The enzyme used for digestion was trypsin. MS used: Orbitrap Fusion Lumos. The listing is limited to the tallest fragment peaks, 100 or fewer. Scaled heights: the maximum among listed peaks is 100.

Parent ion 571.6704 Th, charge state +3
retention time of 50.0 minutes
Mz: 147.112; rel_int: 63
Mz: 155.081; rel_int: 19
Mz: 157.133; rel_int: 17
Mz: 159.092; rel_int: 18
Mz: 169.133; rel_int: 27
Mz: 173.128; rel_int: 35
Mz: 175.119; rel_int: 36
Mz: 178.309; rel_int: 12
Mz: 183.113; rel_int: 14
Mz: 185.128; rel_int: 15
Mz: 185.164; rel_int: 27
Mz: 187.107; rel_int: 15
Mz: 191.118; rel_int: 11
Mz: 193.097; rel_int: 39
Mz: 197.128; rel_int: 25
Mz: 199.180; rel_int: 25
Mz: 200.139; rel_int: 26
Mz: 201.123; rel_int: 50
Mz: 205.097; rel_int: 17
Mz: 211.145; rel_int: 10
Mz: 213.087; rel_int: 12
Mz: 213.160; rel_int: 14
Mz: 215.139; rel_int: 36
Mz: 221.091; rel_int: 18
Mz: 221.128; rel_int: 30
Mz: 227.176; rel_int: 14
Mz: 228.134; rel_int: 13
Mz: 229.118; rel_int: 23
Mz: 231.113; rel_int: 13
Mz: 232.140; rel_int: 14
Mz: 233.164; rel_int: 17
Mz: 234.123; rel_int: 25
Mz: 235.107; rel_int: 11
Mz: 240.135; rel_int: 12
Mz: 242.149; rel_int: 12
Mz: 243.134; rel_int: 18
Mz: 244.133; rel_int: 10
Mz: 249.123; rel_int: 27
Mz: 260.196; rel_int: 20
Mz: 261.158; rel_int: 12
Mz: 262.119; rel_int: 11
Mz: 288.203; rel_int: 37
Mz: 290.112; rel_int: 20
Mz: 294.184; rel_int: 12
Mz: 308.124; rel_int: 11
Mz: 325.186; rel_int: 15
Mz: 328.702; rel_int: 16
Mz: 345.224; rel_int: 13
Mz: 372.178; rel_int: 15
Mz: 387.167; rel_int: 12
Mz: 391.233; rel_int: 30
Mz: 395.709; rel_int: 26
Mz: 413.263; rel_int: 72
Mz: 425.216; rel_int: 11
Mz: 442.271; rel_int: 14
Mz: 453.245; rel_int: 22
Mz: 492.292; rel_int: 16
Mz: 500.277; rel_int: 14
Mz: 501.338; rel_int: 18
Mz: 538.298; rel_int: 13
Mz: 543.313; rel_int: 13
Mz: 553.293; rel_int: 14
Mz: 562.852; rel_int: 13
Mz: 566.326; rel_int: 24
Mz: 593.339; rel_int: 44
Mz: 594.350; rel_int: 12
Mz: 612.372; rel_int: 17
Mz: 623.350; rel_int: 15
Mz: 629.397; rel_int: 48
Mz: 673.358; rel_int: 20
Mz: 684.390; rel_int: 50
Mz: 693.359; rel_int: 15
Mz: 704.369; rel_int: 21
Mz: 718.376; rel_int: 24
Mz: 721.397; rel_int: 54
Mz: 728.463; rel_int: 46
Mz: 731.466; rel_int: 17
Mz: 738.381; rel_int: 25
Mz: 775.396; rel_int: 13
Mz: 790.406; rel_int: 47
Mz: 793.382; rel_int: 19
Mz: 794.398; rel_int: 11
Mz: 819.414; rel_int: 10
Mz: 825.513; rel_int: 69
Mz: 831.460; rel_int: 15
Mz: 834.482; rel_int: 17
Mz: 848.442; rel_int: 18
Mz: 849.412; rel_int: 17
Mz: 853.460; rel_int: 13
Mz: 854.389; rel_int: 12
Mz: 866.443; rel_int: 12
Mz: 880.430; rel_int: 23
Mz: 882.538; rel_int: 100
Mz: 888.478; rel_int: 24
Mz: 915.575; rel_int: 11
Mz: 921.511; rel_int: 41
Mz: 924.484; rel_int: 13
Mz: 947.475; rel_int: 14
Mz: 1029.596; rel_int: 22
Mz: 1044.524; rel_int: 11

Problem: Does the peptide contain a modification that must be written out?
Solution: None.

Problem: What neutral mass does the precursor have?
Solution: (m/z − 1.00728) × 3 = 1711.989 Da.

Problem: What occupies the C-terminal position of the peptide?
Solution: K (lysine).

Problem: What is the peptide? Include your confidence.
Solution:
#1 IAKEEIFGPVQQILK (99%)

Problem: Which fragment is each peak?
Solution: y1 147.112, a2 157.133, b2 185.128, y2 260.196, internal PVQ 325.186, internal EEI 372.178, y7^2+ 413.263, b4 442.271, internal PVQQ 453.245, y4 501.338, b5-18 553.293, internal PVQQI 566.326, y5-17 612.372, y5 629.397, b6 684.390, y6 728.463, y7 825.513, b7 831.460, y8 882.538, b8 888.478, y9 1029.596

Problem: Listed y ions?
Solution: y1, y2, y4, y5, y6, y7, y8 and y9.

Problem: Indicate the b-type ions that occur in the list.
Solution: b2, b4, b6, b7 and b8.